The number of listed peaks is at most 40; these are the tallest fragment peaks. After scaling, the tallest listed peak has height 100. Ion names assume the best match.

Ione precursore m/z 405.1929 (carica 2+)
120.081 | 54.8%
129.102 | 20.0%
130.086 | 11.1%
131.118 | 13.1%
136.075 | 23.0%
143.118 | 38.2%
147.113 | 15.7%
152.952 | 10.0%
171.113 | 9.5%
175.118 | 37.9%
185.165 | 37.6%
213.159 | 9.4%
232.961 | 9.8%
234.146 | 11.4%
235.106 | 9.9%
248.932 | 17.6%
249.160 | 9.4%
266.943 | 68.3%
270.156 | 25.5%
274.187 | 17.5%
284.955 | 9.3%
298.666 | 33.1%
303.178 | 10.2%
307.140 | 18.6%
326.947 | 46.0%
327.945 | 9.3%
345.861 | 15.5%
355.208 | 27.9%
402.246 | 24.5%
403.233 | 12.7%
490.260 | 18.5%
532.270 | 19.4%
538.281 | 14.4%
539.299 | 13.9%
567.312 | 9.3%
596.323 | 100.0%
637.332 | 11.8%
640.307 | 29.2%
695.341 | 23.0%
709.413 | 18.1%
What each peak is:
175.118	y1
274.187	y2
403.233	y3
490.260	y4
637.332	y5
120.081	imm. F
Ranked matches:
1) GDFSEVR [99%]
PTMs: none
Molecular formula: C34H52N10O13
Monoisotopic mass: 808.3715 Da
Error: -0.4 ppm
Explained intensity: 17%
Backbone bonds with an ion: 5 of 6
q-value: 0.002
Protein: Protein adenylyltransferase SelO, mitochondrial (SELENOO, Q9BVL4)
Location: 611-617
Observed mass: 808.371 Da
Order taken from the database: G1-D2

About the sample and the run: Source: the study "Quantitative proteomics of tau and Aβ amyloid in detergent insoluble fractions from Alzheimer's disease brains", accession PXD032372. The sample analysed here came from Homo sapiens. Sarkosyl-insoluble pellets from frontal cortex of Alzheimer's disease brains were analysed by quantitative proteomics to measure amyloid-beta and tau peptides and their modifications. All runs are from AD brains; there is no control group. Conditions of this sample: material: frontal cortex; clinical group: Alzheimer's disease. The digest was prepared with trypsin. Instrument = Orbitrap Eclipse; fragmentation = HCD.